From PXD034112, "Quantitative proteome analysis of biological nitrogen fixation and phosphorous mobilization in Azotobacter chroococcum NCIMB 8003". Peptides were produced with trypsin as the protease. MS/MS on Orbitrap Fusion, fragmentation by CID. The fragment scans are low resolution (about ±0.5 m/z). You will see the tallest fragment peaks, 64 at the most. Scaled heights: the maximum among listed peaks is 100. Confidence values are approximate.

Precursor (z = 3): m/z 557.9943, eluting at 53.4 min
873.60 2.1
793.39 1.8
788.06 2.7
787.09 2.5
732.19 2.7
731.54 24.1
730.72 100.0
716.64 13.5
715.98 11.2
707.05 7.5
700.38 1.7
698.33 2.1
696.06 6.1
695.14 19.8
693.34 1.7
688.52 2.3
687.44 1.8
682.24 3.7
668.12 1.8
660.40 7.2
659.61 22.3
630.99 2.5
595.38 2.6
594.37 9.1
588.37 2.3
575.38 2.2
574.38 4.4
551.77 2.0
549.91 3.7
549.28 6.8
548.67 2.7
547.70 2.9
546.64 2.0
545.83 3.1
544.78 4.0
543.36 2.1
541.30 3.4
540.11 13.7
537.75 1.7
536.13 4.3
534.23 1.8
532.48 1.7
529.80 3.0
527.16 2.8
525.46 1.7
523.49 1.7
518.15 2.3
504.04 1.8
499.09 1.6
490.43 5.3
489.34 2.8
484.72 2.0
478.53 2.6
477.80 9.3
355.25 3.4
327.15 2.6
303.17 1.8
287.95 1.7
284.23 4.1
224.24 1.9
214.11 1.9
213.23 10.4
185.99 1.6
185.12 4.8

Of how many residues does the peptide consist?
Its length is 18 residues.

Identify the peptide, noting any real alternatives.
VLAAGGDPAKVVFSGVGK
Probability: 99%

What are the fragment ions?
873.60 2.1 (unknown)
793.39 1.8 (unknown)
788.06 2.7 (unknown)
787.09 2.5 (y17++)
732.19 2.7 (unknown)
731.54 24.1 (unknown)
730.72 100.0 (y16++)
716.64 13.5 (unknown)
715.98 11.2 (unknown)
707.05 7.5 (unknown)
700.38 1.7 (unknown)
698.33 2.1 (unknown)
696.06 6.1 (unknown)
695.14 19.8 (y15++)
693.34 1.7 (unknown)
688.52 2.3 (unknown)
687.44 1.8 (unknown)
682.24 3.7 (unknown)
668.12 1.8 (unknown)
660.40 7.2 (unknown)
659.61 22.3 (y14++)
630.99 2.5 (y13++)
595.38 2.6 (y6+ iso1)
594.37 9.1 (y6+)
588.37 2.3 (unknown)
575.38 2.2 (unknown)
574.38 4.4 (unknown)
551.77 2.0 (unknown)
549.91 3.7 (unknown)
549.28 6.8 (unknown)
548.67 2.7 (unknown)
547.70 2.9 (unknown)
546.64 2.0 (unknown)
545.83 3.1 (unknown)
544.78 4.0 (unknown)
543.36 2.1 (unknown)
541.30 3.4 (unknown)
540.11 13.7 (b12++)
537.75 1.7 (unknown)
536.13 4.3 (unknown)
534.23 1.8 (unknown)
532.48 1.7 (unknown)
529.80 3.0 (unknown)
527.16 2.8 (unknown)
525.46 1.7 (unknown)
523.49 1.7 (unknown)
518.15 2.3 (unknown)
504.04 1.8 (unknown)
499.09 1.6 (unknown)
490.43 5.3 (b11++)
489.34 2.8 (unknown)
484.72 2.0 (unknown)
478.53 2.6 (unknown)
477.80 9.3 (unknown)
355.25 3.4 (b4+)
327.15 2.6 (unknown)
303.17 1.8 (unknown)
287.95 1.7 (unknown)
284.23 4.1 (b3+)
224.24 1.9 (unknown)
214.11 1.9 (unknown)
213.23 10.4 (b2+)
185.99 1.6 (unknown)
185.12 4.8 (a2+)

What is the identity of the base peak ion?
m/z 730.72 represents y16++, namely the last 16 residues (AAGGDPAKVVFSGVGK), charge 2+.

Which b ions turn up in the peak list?
b2, b3, b4, b11 and b12.

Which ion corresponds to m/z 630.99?
The ion at m/z 630.99 is y13++, corresponding to the last 13 residues (GDPAKVVFSGVGK), charge 2+.